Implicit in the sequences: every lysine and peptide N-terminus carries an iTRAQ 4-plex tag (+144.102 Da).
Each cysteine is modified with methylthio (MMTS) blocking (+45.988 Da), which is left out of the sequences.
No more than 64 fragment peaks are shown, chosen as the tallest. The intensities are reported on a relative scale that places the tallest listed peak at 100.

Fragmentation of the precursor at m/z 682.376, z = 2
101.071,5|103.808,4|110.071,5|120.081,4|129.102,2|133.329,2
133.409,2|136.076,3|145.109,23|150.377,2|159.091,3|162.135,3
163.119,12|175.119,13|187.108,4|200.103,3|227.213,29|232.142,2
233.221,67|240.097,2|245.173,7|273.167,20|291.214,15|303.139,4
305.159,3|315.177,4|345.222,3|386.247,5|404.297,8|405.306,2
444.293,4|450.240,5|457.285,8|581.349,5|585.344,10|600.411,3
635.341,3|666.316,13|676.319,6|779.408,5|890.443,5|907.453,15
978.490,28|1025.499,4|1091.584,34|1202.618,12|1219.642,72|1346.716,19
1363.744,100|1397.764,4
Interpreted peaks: 1363.744 -> parent, 1091.584 -> y9, 978.490 -> y8, 145.109 -> cleaved tag, 273.167 -> b1, 907.453 -> y7, 175.119 -> y1, 666.316 -> y5, 585.344 -> b4, 457.285 -> b3, 245.173 -> a1, 450.240 -> y3, 386.247 -> b2, 779.408 -> y6, 890.443 -> y7-NH3, 101.071 -> Imm-Q, 120.081 -> Imm-F, 305.159 -> y2-NH3
Interpretation: QLAQISEQFR (secure)
Modified residues: only the fixed ones
Share of listed intensity explained: 49%
Bond coverage: 7 of 9
Observed mass: 1362.737 Da

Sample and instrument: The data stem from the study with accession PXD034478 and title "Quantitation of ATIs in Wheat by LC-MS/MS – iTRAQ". The study covers Triticum aestivum and Triticum turgidum subsp. durum. Proteins were cut into peptides with trypsin. Data were collected on Q Exactive HF.